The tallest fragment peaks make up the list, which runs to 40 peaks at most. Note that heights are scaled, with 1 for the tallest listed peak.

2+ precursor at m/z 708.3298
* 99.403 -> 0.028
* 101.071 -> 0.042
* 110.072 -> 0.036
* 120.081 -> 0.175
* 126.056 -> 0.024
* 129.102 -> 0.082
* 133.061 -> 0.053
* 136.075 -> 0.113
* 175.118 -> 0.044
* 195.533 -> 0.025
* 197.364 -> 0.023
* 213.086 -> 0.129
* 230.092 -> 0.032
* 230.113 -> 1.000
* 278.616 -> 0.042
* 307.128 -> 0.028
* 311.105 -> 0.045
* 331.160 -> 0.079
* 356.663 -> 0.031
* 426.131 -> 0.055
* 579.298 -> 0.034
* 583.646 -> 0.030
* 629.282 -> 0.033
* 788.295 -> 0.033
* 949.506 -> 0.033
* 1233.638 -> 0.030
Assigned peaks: immonium Q at 101.07, immonium F at 120.08, y1 at 133.06, immonium Y at 136.08, y2-NH3 at 213.09, y2 at 230.11, M[Oxidation]Y internal at 311.11, y3 at 331.16, M[Oxidation]YD internal at 426.13, b6 at 788.30
ID: FSQM[Oxidation]YDLLATPN, medium
Neutral mass: 1414.645 Da

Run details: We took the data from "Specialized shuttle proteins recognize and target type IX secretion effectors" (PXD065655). Sample species: Flavobacterium johnsoniae. Sample details: strain: CJ1827 (streptomycin-resistant derivative of ATCC 17061); material: cell lysate; medium: Casitone Yeast Extract (CYE); extract: anti-GFP co-immunoprecipitation after DSSO cross-linking. Protein cleavage by trypsin. The data come from Q Exactive Plus. Fragment peaks have been charge-reduced to 1+ wherever their charge could be determined.